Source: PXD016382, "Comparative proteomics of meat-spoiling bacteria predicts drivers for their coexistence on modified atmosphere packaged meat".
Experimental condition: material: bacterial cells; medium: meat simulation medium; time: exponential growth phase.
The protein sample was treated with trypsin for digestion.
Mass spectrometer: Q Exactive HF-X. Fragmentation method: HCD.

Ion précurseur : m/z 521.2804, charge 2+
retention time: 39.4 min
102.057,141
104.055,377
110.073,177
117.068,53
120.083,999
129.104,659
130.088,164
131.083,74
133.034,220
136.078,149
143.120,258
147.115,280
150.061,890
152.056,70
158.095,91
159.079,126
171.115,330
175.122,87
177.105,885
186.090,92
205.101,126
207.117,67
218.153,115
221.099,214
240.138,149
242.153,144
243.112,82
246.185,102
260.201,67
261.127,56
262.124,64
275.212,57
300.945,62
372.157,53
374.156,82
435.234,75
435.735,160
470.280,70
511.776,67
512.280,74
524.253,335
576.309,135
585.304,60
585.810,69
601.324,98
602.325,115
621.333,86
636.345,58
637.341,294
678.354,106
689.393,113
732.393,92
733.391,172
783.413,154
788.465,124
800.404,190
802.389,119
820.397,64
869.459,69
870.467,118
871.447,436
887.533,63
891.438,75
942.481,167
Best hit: VAAYLGYER (0.99)
Formula: C48H72N12O14; Calculated monoisotopic mass: 1040.5291 Da; Error: +16.5 ppm; Explained intensity: 23%; Bond coverage: 6 of 8; Organism: Brochothrix thermosphacta; Residues the ladder does not order: G6-E8
Matched peaks:
* 102.057 = imm E
* 136.078 = imm Y
* 143.120 = a2
* 158.095 = y1-17
* 171.115 = b2
* 175.122 = y1
* 242.153 = b3
* 524.253 = y4
* 637.341 = y5
* 800.404 = y6
* 871.447 = y7
* 942.481 = y8